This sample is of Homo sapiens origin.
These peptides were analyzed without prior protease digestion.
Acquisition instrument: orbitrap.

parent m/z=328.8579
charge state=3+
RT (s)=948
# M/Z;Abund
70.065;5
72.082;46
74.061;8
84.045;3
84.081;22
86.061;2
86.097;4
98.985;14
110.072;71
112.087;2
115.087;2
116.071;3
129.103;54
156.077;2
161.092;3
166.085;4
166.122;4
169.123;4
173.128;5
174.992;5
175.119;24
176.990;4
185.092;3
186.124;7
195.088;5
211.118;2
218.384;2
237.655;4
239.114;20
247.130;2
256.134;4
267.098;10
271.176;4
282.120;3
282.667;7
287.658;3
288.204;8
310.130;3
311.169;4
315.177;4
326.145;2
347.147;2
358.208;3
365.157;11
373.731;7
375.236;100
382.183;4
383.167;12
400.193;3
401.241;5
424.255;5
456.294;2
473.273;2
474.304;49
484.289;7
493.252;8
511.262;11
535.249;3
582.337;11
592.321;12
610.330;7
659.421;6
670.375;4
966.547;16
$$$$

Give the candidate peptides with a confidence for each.
HTSGKVSLR
P(correct): 99%

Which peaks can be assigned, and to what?
y1 = 175.12, y2 = 288.20, y3 = 375.24, y4 = 474.30, y4^2 = 237.66, y6 = 659.42, y7^2 = 373.73, y8^2 = 424.26, b2 = 239.11, b3 = 326.15, b4 = 383.17, b5 = 511.26, b5^2 = 256.13, b6 = 610.33, y2-NH3 = 271.18, y3-NH3 = 358.21, y4-H2O = 456.29, b4-H2O = 365.16, b5-H2O = 493.25, b5-H2O^2 = 247.13, b6-H2O = 592.32, a2 = 211.12, a6 = 582.34, internal GK = 186.12, imm(V) = 72.08, imm(T) = 74.06, imm(K-NH3) = 84.08, imm(L/I) = 86.10, imm(H) = 110.07, imm(R-NH3) = 112.09

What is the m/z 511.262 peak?
The ion at m/z 511.262 is b5, corresponding to the first 5 residues (HTSGK), charge 1+.

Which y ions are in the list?
y1, y2, y3, y4, y6, y7 and y8.